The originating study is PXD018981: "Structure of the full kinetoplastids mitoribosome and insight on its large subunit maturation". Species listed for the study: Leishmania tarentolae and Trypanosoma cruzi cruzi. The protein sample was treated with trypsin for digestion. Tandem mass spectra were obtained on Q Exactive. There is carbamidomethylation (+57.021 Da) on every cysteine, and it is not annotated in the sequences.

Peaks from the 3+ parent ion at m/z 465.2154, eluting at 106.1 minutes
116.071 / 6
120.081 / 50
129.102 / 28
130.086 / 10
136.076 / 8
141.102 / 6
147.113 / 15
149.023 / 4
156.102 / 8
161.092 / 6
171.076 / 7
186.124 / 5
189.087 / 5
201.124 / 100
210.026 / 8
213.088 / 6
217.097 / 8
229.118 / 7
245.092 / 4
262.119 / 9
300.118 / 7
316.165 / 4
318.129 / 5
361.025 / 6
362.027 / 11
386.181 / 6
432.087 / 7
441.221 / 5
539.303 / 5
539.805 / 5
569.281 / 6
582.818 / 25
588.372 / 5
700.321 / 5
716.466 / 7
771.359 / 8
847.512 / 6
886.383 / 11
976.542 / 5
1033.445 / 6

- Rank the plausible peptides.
  1. FNVFDAMQHER (very strong, 99%)

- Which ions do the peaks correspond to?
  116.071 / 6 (n/a)
120.081 / 50 (imm F)
129.102 / 28 (n/a)
130.086 / 10 (n/a)
136.076 / 8 (n/a)
141.102 / 6 (n/a)
147.113 / 15 (n/a)
149.023 / 4 (n/a)
156.102 / 8 (n/a)
161.092 / 6 (n/a)
171.076 / 7 (n/a)
186.124 / 5 (n/a)
189.087 / 5 (n/a)
201.124 / 100 (n/a)
210.026 / 8 (n/a)
213.088 / 6 (n/a)
217.097 / 8 (n/a)
229.118 / 7 (n/a)
245.092 / 4 (b(2)-NH3)
262.119 / 9 (b(2))
300.118 / 7 (n/a)
316.165 / 4 (n/a)
318.129 / 5 (n/a)
361.025 / 6 (n/a)
362.027 / 11 (n/a)
386.181 / 6 (y(6)(2+))
432.087 / 7 (n/a)
441.221 / 5 (y(3))
539.303 / 5 (n/a)
539.805 / 5 (n/a)
569.281 / 6 (y(4))
582.818 / 25 (n/a)
588.372 / 5 (n/a)
700.321 / 5 (y(5))
716.466 / 7 (n/a)
771.359 / 8 (y(6))
847.512 / 6 (n/a)
886.383 / 11 (y(7))
976.542 / 5 (n/a)
1033.445 / 6 (y(8))